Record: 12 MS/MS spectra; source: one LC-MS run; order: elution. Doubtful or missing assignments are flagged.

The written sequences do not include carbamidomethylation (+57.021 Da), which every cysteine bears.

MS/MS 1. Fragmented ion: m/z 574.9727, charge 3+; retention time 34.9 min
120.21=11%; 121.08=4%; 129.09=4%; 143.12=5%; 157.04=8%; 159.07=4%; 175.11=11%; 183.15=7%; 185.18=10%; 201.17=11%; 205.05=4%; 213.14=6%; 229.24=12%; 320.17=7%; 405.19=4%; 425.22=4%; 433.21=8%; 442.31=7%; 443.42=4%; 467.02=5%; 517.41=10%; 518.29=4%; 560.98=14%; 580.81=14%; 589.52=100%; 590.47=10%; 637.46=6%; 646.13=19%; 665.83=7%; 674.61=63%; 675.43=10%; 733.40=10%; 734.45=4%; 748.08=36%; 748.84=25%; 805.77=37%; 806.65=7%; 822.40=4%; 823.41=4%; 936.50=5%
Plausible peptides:
#1 LDFGIGSGSRPGHPVAR: secure, 99%
PTMs: none; Share of listed intensity explained: 70%; Order not fixed by the main ion series: G8-R10, P11-H13, P14-A16
Ion assignments: imm. F = 120.21 | y1-H2O = 157.04 | y1 = 175.11 | a2 = 201.17 | b2 = 229.24 | a4 = 405.19 | b4 = 433.21 | y4 = 442.31 | y10++ = 517.41 | y11++ = 560.98 | y12++ = 589.52 | y13++ = 646.13 | y14++ = 674.61 | y7 = 733.40 | y7 M+1 = 734.45 | y15++ = 748.08 | y16++ = 805.77

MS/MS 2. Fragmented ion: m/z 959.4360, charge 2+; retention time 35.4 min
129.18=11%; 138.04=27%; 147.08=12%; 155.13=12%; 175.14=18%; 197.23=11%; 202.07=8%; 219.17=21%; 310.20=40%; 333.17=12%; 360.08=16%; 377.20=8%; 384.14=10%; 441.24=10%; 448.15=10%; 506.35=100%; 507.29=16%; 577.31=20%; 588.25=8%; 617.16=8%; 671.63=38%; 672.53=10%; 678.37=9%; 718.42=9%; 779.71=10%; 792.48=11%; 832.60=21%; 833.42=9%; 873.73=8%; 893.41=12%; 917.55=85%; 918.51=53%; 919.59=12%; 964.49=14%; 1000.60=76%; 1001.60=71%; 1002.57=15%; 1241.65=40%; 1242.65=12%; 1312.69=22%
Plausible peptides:
#1 AM[Oxidation]NDGTAGGYATNTAPVYK: secure, 99%
PTMs: oxidation on M2; Share of listed intensity explained: 41%; Protein match: Flavin-dependent monooxygenase, oxygenase subunit HsaA (MSMEI_5877, I7FLY1); Protein's organism: Mycolicibacterium smegmatis; Order not fixed by the main ion series: A1-M2, G5-T6, G8-Y10, P16-V17
Ion assignments: y1-H2O = 129.18 | y1 = 147.08 | b2-NH3 = 202.07 | b2 = 219.17 | y2 = 310.20 | b3 = 333.17 | b4 = 448.15 | y4 = 506.35 | y4 M+1 = 507.29 | y5 = 577.31 | b6-H2O = 588.25 | y6 = 678.37 | y7 = 792.48 | y8 = 893.41 | y9 = 964.49 | y12 = 1241.65 | y12 M+1 = 1242.65 | y13 = 1312.69

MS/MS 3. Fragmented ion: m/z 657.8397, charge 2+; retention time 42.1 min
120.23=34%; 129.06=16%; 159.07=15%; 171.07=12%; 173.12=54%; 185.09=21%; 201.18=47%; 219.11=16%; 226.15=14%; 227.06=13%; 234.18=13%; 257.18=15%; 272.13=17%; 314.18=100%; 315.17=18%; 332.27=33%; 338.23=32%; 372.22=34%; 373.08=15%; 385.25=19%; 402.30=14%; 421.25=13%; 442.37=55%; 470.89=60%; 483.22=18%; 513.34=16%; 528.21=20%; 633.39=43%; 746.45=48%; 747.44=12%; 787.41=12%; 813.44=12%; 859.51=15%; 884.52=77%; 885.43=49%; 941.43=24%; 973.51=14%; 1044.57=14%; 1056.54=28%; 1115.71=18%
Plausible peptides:
#1 MSLVPTADQPQK: probable, 90%
PTMs: none; Share of listed intensity explained: 41%; Order not fixed by the main ion series: M1-S2, T6-Q9, P10-K12
Ion assignments: y1-H2O = 129.06 | b2-H2O = 201.18 | b2 = 219.11 | y2-H2O = 257.18 | b3-H2O = 314.18 | b3 = 332.27 | y3 = 372.22 | y7-H2O++ = 385.25 | y4-NH3 or y9-H2O++ = 483.22 | b5 = 528.21 | y7 = 787.41 | y8 = 884.52 | y8 M+1 = 885.43

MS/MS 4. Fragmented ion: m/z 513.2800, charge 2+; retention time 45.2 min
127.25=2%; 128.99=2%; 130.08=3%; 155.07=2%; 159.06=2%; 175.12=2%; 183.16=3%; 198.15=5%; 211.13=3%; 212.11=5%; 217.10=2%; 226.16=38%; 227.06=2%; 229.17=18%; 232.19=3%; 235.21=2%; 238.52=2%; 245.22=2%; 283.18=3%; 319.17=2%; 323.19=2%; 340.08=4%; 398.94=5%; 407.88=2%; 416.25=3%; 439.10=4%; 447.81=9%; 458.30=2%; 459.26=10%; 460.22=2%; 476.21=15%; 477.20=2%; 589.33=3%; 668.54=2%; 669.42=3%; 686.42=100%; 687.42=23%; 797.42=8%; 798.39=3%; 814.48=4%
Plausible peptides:
#1 GGPQPLPFGR: secure, 99%
PTMs: none; Share of listed intensity explained: 62%; Protein match: Signal peptide peptidase SppA, 67K type (sppA, A0QSH0); Protein's organism: Mycolicibacterium smegmatis; Order not fixed by the main ion series: G1-P3, P7-F8
Ion assignments: y1 = 175.12 | b3 = 212.11 | y2 = 232.19 | b4-NH3 = 323.19 | b4 = 340.08 | y4-H2O = 458.30 | y4-NH3 = 459.26 | y4-NH3 M+1 = 460.22 | y4 = 476.21 | y4 M+1 = 477.20 | y5 = 589.33 | y6-NH3 = 669.42 | y6 = 686.42 | y6 M+1 = 687.42 | y7-NH3 = 797.42 | y7-NH3 M+1 = 798.39 | y7 = 814.48

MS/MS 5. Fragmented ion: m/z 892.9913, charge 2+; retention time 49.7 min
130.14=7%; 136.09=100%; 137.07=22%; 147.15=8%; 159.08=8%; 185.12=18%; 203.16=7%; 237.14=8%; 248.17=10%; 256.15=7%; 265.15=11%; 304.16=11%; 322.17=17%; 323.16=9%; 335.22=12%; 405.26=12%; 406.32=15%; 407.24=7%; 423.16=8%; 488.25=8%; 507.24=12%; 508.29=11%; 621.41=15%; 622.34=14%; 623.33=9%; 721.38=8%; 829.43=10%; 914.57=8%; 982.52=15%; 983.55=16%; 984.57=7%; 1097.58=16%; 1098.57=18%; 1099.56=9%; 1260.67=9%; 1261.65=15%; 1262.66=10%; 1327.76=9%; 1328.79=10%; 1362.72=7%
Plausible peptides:
#1 LATTAPTTNPASASAVLAK: uncertain, 60%
Ion assignments: y1-NH3 = 130.14 | y1 = 147.15 | b2 = 185.12 | y10 = 914.57 | a12 = 1098.57 | y14 = 1327.76

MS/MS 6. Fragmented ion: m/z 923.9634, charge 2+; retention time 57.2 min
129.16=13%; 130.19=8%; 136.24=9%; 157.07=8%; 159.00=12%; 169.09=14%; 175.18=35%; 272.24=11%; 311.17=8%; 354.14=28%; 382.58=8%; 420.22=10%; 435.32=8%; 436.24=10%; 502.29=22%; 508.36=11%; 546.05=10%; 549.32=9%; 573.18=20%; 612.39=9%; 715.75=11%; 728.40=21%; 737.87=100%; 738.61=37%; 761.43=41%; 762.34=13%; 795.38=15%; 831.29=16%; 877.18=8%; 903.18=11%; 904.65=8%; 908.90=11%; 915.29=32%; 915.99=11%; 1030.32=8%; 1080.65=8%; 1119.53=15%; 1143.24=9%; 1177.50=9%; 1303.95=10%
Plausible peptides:
#1 WADGSIVSFRPEANAAR: probable, 90%
PTMs: none; Share of listed intensity explained: 42%; Protein match: Branched-chain-amino-acid aminotransferase (ilvE, A0R066); Protein's organism: Mycolicibacterium smegmatis; Order not fixed by the main ion series: G4-R10, P11-E12, A13-A16
Ion assignments: y1-H2O = 157.07 | y1 = 175.18 | y5 = 502.29 | b6-H2O = 612.39 | y7 = 728.40 | y14++ = 737.87 | y15++ = 795.38 | y16++ = 831.29 | p-H2O++ = 915.29 | b10 = 1119.53

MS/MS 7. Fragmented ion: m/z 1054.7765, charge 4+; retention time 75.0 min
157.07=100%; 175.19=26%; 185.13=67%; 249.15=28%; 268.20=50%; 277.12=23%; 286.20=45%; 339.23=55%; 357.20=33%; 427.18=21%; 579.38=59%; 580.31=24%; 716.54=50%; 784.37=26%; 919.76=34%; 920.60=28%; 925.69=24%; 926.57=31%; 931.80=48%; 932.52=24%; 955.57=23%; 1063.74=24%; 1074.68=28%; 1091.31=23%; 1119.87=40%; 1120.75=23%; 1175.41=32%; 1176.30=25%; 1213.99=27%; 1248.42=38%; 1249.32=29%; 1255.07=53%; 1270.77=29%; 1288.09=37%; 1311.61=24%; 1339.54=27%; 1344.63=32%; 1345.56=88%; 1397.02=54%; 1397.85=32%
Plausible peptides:
#1 ALTAVSDQTHITSVPSIEQGNNDSHAIGLGQMNLHGYLAR: probable, 90%
PTMs: none; Share of listed intensity explained: 52%; Protein match: Ribonucleoside-diphosphate reductase subunit alpha 1 (nrdE1, P0CG99); Protein's organism: Mycolicibacterium smegmatis; Order not fixed by the main ion series: A1-L2, V5-V14, P15-I17, E18-Q19, N21-D23, S24-Q31, M32-L34, G36-A39
Ion assignments: a2 or y1-H2O = 157.07 | y1 = 175.19 | b2 = 185.13 | b3-H2O = 268.20 | b3 = 286.20 | b4-H2O = 339.23 | b4 = 357.20 | y5 = 579.38 | y5 M+1 = 580.31 | y6 = 716.54 | y17++ = 919.76 | y26+++ = 931.80 | y9 = 1074.68 | y20++ = 1091.31 | y21++ = 1119.87 | y23++ = 1248.42 | y26++ = 1397.02

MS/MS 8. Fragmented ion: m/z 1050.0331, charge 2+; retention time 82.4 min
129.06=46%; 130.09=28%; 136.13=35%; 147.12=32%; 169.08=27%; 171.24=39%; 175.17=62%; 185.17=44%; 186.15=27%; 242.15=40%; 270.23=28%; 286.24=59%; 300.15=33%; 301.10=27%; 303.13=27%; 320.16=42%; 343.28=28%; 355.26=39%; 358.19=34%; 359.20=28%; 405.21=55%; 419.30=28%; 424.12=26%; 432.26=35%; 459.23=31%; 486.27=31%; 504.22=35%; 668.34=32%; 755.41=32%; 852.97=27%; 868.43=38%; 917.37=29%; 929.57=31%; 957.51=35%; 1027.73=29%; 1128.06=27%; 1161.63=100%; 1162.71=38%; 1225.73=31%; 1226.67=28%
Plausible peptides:
#1 IGDFVVNEPM[Oxidation]ILGHELSGR: probable, 90%
PTMs: oxidation on M10; Share of listed intensity explained: 22%; Order not fixed by the main ion series: I1-G2, F4-E8, P9-I11, G13-E15, L16-G18
Ion assignments: b2 = 171.24 | y1 = 175.17 | b3 = 286.24 | y4 = 432.26 | y7 = 755.41 | y8 = 868.43 | y11 = 1225.73 | y11 M+1 = 1226.67

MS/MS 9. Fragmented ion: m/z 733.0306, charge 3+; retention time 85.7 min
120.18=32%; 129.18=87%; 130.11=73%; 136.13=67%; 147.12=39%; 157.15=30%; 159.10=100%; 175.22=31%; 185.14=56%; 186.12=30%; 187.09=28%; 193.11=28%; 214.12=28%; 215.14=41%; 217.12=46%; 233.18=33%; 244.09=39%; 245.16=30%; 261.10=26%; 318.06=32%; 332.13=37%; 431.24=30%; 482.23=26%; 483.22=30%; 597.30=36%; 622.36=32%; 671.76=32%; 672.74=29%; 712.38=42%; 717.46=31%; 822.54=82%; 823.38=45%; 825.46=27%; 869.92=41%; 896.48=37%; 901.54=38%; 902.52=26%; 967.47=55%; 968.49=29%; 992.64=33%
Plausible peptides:
#1 VDPFSVSAADKIAALDDYSGR: probable, 90%
PTMs: none; Share of listed intensity explained: 34%; Protein match: Modulator of DNA gyrase (MSMEG_4464, A0R0P9); Protein's organism: Mycolicibacterium smegmatis; Order not fixed by the main ion series: V1-D2, P3-F4, S5-I12, Y18-G20
Ion assignments: imm. F = 120.18 | imm. Y = 136.13 | y1-H2O = 157.15 | y1 = 175.22 | y2-H2O = 214.12 | b2 = 215.14 | a4 = 431.24 | y4 = 482.23 | y5 = 597.30 | y6 = 712.38 | y7 = 825.46 | y17++ = 869.92 | y8 = 896.48 | y9 = 967.47 | y9 M+1 = 968.49

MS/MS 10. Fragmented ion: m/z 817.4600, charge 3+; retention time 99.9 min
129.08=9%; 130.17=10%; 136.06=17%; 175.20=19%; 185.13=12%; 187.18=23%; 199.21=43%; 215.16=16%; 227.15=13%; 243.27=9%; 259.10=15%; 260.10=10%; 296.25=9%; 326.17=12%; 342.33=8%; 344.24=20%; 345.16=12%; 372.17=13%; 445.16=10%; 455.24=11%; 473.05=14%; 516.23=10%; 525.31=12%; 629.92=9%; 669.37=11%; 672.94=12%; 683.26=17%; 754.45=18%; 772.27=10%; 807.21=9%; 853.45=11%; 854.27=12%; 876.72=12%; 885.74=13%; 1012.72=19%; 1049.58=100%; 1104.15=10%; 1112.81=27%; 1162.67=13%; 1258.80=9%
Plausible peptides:
#1 LLSLNVVRPDTYLLVATSGGYAK: uncertain, 60%
Ion assignments: y1-H2O = 129.08 | y1-NH3 = 130.17 | imm. Y = 136.06 | a2 = 199.21 | b2 = 227.15 | b3-H2O = 296.25 | y7++ = 342.33 | y7 = 683.26 | y8 = 754.45 | y9 = 853.45 | y19++ = 1012.72 | y21++ = 1112.81

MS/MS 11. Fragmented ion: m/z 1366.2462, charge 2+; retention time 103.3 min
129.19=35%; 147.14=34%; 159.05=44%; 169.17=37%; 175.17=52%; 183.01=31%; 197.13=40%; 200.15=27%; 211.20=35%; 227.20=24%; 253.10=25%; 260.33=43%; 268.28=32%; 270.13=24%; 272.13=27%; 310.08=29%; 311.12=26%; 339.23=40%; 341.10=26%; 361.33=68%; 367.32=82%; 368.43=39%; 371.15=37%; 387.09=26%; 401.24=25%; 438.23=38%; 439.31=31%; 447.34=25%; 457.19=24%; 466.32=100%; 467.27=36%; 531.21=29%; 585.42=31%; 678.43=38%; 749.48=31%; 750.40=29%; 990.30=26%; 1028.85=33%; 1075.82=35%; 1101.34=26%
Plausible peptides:
#1 VPLGVVGMVYEGRPNVTVDAFGLTLK: probable, 90%
PTMs: none; Share of listed intensity explained: 48%; Protein match: Gamma-glutamyl phosphate reductase (proA, A0R115); Protein's organism: Mycolicibacterium smegmatis; Order not fixed by the main ion series: V1-P2, V6-M8, V9-D19, G22-L23
Ion assignments: y1-H2O = 129.19 | y1 = 147.14 | a2 = 169.17 | b2 = 197.13 | y2 = 260.33 | b3 = 310.08 | a4 = 339.23 | y3 = 361.33 | b4 = 367.32 | b5 = 466.32 | b5 M+1 = 467.27 | y5 = 531.21 | y6 = 678.43 | y7 = 749.48 | y18++ = 990.30 | b21++ = 1101.34

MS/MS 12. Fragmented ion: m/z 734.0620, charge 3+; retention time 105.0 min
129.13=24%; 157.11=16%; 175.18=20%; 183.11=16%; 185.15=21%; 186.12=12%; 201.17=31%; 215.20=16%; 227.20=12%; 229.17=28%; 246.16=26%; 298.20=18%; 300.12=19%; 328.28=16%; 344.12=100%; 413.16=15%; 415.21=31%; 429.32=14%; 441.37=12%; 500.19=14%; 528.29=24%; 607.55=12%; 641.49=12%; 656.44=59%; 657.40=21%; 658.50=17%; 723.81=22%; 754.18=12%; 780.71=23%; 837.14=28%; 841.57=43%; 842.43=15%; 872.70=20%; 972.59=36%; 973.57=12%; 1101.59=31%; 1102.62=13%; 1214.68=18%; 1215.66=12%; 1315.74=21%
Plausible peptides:
#1 IDDLALLMTLEMGKPLAEAR: secure, 99%
PTMs: none; Share of listed intensity explained: 71%; Order not fixed by the main ion series: I1-D2, G13-K14, P15-E18
Ion assignments: y1-H2O = 157.11 | y1 = 175.18 | a2 = 201.17 | b2 = 229.17 | y2 = 246.16 | b3 = 344.12 | a4 or y4-NH3 = 429.32 | b5 = 528.29 | b6 = 641.49 | y6 = 656.44 | y6 M+1 = 657.40 | y13++ = 723.81 | y14++ = 780.71 | y15++ = 837.14 | y8 = 841.57 | y8 M+1 = 842.43 | y16++ = 872.70 | y9 = 972.59 | y9 M+1 = 973.57 | y10 = 1101.59 | y10 M+1 = 1102.62 | y11 = 1214.68 | y11 M+1 = 1215.66 | y12 = 1315.74

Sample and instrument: Material from Mycolicibacterium smegmatis was analysed. Cells grown in 7H9 to OD600 0.8, lysed by lysozyme, bead-beating and sonication; proteins run briefly on SDS-PAGE, in-gel trypsin digestion; nanoLC on Orbitrap Fusion, HCD, label-free. Experimental condition: material: whole cells; medium: Middlebrook 7H9; time: mid-exponential phase (OD600 0.8); genotype: wild type. The digestion used trypsin. Acquisition instrument: Orbitrap Fusion. Fragment tolerance: 0.5 m/z.